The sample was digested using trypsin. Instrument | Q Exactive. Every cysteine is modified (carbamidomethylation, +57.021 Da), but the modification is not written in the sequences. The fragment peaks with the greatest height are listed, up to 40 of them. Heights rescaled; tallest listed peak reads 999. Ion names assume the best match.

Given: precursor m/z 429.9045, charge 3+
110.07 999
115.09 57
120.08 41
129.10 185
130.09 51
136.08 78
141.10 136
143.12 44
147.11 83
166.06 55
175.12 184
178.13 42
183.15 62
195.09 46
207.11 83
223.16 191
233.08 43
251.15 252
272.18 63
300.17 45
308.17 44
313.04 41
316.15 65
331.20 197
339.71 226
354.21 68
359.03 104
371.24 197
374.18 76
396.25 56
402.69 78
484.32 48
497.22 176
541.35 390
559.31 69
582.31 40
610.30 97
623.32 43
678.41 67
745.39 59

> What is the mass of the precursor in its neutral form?
1286.692 Da [(m/z − 1.00728) × 3].

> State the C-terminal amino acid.
Arginine, written R.

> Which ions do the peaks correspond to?
y1 at 175.12; y3 at 371.24; y4 at 484.32; y5 at 541.35; y6 at 678.41; y6 2+ at 339.71; y7 2+ at 396.25; b2 at 251.15; b4 at 497.22; b5 at 610.30; b6 2+ at 374.18; b7 2+ at 402.69; y3-NH3 at 354.21; a2 at 223.16; a5 at 582.31; internal-HG at 195.09; internal-IHG at 308.17; imm(H) at 110.07

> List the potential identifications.
HLMDIHGIPVR
Estimated probability: 99%
Other candidates: -

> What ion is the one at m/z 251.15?
m/z 251.15 is labelled b2, which refers to the first 2 residues (HL), charge 1+.

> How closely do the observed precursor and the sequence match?
Referenced to the computed m/z of 429.9045, the error is -0.1 ppm.

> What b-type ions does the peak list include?
b2, b4, b5, b6 and b7.